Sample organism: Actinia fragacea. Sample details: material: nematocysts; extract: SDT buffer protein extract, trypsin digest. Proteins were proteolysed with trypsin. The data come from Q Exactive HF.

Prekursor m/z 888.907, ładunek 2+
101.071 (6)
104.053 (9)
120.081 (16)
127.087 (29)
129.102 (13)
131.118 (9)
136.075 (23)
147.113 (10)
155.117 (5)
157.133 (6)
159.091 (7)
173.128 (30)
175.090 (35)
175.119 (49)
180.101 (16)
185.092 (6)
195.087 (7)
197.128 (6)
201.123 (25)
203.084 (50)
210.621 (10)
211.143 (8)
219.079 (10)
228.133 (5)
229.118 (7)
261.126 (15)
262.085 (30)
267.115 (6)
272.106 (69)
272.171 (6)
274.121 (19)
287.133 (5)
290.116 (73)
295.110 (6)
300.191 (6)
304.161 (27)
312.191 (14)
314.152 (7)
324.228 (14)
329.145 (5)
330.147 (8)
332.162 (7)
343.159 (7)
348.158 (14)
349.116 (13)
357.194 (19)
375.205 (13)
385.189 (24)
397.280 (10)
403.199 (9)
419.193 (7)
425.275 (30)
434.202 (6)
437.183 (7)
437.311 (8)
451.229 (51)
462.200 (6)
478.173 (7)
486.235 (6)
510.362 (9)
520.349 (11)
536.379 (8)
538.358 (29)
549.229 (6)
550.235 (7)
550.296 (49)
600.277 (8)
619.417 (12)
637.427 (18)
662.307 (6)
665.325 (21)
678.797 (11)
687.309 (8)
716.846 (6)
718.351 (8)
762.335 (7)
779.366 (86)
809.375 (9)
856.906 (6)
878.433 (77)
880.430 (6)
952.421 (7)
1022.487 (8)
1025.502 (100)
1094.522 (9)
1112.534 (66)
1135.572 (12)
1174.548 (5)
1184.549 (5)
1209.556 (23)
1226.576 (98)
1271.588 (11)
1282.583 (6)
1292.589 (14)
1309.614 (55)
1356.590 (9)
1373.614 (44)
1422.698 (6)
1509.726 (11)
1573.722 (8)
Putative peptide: AMSIM(ox)NSFVNDVFER at M+1
Reliability: 90%
Runners-up: none found
Theoretical neutral mass: 1774.8018 Da
Ion assignments: y1+ (175.119), y2+ (304.161), y3+ (451.229), y4+ (550.296), y5+ (665.325), y6+ (779.366), y7+ (878.433), y8+ (1025.502), y9+ (1112.534), y10+ (1226.576), y11+ (1373.614), y11++ (687.309), y13+ (1573.722), b2+ (203.084), b3+ (290.116), b4+ (403.199), b5+ (550.235), y2-NH3+ (287.133), y3-NH3+ (434.202), y6-NH3+ (762.335), y9-H2O+ (1094.522), y10-NH3+ (1209.556), y11-CH4SO+ (1309.614), y11-NH3+ (1356.590), y11-NH3++ (678.797), y12-CH4SO+ (1422.698), y13-CH4SO+ (1509.726), b3-H2O+ (272.106), b4-H2O+ (385.189), b5-CH4SO+ (486.235), b6-CH4SO+ (600.277), a2+ (175.090), a4+ (375.205), internal SI-CO (173.128), internal SI (201.123), internal MS (219.079), internal IM(ox) (261.126), internal M(ox)N (262.085), internal MSI-H2O (314.152), internal VND (329.145), internal SIM(ox)-H2O (330.147), internal MSI (332.162), internal SIM(ox) (348.158), internal M(ox)NS (349.116), internal SIM(ox)N (462.200), Imm-M (104.053), Imm-F (120.081)